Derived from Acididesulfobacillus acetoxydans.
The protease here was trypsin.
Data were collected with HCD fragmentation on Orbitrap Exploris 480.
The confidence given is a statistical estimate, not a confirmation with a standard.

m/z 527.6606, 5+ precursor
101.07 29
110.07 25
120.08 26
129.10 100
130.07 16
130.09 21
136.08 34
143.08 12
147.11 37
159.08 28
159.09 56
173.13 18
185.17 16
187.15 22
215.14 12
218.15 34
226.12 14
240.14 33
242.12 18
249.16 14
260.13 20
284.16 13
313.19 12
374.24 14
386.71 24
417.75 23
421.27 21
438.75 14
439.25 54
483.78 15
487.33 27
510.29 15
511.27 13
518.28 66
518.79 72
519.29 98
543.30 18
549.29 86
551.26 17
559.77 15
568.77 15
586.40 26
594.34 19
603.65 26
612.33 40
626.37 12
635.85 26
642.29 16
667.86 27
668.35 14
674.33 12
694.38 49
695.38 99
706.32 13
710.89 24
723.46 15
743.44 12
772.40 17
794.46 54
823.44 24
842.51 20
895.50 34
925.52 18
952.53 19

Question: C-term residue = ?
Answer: Lysine (K)

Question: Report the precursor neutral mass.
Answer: 2633.267 Da = 5 × (m/z − 1.00728).

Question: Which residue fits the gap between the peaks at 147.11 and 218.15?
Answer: The step is 71.04; alanine (A) has residue mass 71.04 and matches it.

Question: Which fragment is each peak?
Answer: y1 147.11, y2 218.15, y4 374.24, y5 487.33, y6 586.40, y7 723.46, y9++ 483.78, y10++ 519.29, y11++ 612.33, b10++ 568.77, b11++ 642.29, b12++ 706.32, y1-H2O 129.10, y1-NH3 130.09, y8-NH3++ 417.75, y10-H2O++ 510.29, b2-H2O 240.14, b10-H2O++ 559.77, immonium Q 101.07, immonium H 110.07, immonium F 120.08, immonium W 159.09

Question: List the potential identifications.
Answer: EKFSEKNESGM[Oxidation]QWADQHVIGVAK
Match confidence: 99%